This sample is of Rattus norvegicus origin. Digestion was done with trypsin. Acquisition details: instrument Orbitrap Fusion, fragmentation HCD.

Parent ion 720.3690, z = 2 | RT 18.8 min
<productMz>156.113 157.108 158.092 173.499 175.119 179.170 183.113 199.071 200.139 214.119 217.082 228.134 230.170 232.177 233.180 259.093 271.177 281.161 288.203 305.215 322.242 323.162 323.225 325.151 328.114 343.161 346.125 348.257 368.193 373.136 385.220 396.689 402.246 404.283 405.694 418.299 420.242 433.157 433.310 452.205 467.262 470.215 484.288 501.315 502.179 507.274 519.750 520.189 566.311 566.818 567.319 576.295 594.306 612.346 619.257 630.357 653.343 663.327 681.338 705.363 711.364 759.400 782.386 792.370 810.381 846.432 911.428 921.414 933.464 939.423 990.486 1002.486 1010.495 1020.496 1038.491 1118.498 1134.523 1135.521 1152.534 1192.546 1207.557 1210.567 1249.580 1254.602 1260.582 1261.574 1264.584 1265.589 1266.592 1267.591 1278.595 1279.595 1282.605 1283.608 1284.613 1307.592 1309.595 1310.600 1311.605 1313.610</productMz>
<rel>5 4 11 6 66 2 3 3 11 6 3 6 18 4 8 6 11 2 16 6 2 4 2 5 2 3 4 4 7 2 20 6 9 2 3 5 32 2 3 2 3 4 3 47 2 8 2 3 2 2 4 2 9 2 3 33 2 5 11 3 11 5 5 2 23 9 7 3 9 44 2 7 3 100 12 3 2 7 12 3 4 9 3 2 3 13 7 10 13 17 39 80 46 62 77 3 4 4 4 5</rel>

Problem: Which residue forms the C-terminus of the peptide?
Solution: Arginine (R)

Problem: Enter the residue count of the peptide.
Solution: Residue count: 10.

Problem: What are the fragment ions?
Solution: y9 1020.50 | y1 175.12 | y4 501.32 | b6 939.42 | y5 630.36 | b1 420.24 | b5 810.38 | y3-NH3 385.22 | y2 288.20 | b7 1038.49 | b8 1152.53 | y2-NH3 271.18 | y1-NH3 158.09 | prec-H2O 2+ 711.36 | NL-CO internal 200.14 | b4 681.34 | b3 594.31 | y7 846.43 | y3 402.25 | y8 933.46 | b2 507.27 | a6 911.43 | y9-H2O 1002.49 | NL internal 228.13 | whole tag 305.22 | EE internal 259.09 | VN internal 214.12 | a5 782.39 | b4-H2O 663.33 | EVN-H2O internal 325.15 | y6 759.40 | SEE internal 346.13 | y1-H2O 157.11 | EVN internal 343.16 | SE-H2O internal 199.07 | SE internal 217.08 | a7 1010.50 | b6-H2O 921.41 | y4-NH3 484.29 | b5-H2O 792.37 | a4 653.34 | a3 566.31 | SEE-H2O internal 328.11 | b3-H2O 576.30 | y5-H2O 612.35 | SSEE internal 433.16 | b8-H2O 1134.52

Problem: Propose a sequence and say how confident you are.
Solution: [+304.2071]-DSSSEEVNLR (0.99)

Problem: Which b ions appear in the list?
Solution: b1, b2, b3, b4, b5, b6, b7 and b8.

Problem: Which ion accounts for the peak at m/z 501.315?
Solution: What appears at m/z 501.315 is y4, namely the last 4 residues (VNLR), charge 1+.

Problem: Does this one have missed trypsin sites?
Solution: None were missed.

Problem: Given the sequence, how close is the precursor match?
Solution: The m/z calculates to 720.3685, so the error is +0.7 ppm.